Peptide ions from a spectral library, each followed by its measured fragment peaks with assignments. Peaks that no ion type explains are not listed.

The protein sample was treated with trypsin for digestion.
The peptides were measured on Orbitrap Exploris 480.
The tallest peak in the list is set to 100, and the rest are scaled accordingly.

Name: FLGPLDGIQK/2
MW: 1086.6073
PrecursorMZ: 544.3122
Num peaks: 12
120.0806 100 imm. F
129.1021 32 y1-18
130.0861 9 y1-17
147.1127 15 y1
233.1651 45 a2
261.1602 12 b2
445.2765 13 y4
560.3036 16 y5
673.3883 13 y6
770.4402 28 y7
827.4622 75 y8
940.5460 8 y9
P(correct): 99%

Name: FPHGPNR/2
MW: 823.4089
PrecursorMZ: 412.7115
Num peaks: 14
110.0711 37 imm. H
120.0806 57 imm. F
175.1190 6 y1
195.0875 5 internal HG
235.1192 5 internal PH
245.1289 3 b2
364.1767 3 b3-18
386.2139 9 y3
426.2094 3 y4-17
443.2357 51 y4
563.2675 3 y5-17
580.2944 100 y5
677.3461 28 y6
824.4152 4 precursor
P(correct): 99%

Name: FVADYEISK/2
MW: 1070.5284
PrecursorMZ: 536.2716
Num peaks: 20
120.0806 100 imm. F
129.1021 35 y1-18
130.0862 13 y1-17
136.0756 26 imm. Y
147.1127 28 y1
215.1392 19 internal EI-28
219.1493 84 a2
234.1452 16 y2
243.1341 11 internal EI
247.1443 17 b2
293.1133 13 internal YE
347.2290 15 y3
350.1345 11 internal ADY
408.1396 11 internal DYE
476.2720 7 y4
479.1771 32 internal ADYE
639.3347 22 y5
754.3611 15 y6
825.3976 97 y7
924.4627 10 y8
P(correct): 99%

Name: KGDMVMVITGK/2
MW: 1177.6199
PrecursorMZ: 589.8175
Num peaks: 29
129.1021 62 y1-18
130.0861 14 y1-17
147.1126 26 y1
186.1236 13 b2
204.1343 37 y2
231.1163 6 internal MV
301.1508 10 b3
305.1820 51 y3
403.1644 9 internal GDMV
418.2661 21 y4
432.1909 5 b4
503.2652 9 a5
517.3371 11 y5
531.2593 18 b5
645.2739 6 b6-17
648.3746 24 y6
662.2996 32 b6
733.3730 11 a7
744.3416 7 b7-17
747.4437 14 y7
761.3677 58 b7
846.4579 6 a8
874.4519 24 b8
878.4840 13 y8
975.5002 12 b9
993.5112 14 y9
1032.5222 7 b10
1050.5317 51 y10
1178.6290 100 precursor
P(correct): 99%

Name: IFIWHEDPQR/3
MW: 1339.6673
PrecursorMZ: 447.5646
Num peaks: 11
110.0712 41 imm. H
120.0807 100 imm. F
159.0915 22 imm. W
175.1189 30 y1
233.1651 30 a2
400.2302 69 y3
515.2601 10 y4
644.2944 25 y5
781.3557 77 y6
950.4107 26 y7-17
967.4365 47 y7
P(correct): 99%